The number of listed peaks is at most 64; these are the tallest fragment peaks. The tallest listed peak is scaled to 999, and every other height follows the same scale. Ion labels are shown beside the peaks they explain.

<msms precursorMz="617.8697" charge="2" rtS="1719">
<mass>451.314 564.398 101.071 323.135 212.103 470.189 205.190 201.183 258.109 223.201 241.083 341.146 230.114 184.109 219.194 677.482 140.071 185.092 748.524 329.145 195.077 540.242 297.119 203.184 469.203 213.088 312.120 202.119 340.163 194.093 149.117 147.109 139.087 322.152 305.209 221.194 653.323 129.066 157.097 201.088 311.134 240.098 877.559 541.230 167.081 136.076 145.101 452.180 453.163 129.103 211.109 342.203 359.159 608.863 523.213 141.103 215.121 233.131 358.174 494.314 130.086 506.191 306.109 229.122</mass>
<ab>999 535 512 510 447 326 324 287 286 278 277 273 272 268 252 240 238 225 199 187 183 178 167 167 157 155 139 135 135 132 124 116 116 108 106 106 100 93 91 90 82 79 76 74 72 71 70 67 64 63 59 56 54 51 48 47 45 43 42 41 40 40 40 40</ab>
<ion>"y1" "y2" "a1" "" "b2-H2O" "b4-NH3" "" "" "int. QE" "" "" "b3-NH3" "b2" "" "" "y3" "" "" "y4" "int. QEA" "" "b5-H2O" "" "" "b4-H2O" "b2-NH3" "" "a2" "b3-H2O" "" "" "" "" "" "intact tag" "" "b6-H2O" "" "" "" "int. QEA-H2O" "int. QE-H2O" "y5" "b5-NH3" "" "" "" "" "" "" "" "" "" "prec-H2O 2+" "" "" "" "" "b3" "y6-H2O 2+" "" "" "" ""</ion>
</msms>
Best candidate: QTQEALIK(itraq8)
Estimated confidence: near certain
PTMs: an iTRAQ 8-plex tag on K8
Formula: C47[13C]7H95N14[15N]O17
Precursor error: +1.0 ppm
Intensity explained: 52%
Cleavages seen: 6 of 7
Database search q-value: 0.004
Observed mass: 1233.725 Da

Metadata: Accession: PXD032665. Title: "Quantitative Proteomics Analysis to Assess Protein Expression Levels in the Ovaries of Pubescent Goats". Source species: Capra hircus. Recorded for this sample: strain: Anhui white goat; material: ovary; itraq mix: prepubertal and pubertal ovaries. Digestion was done with trypsin. Measurements were performed with Q Exactive HF as the instrument.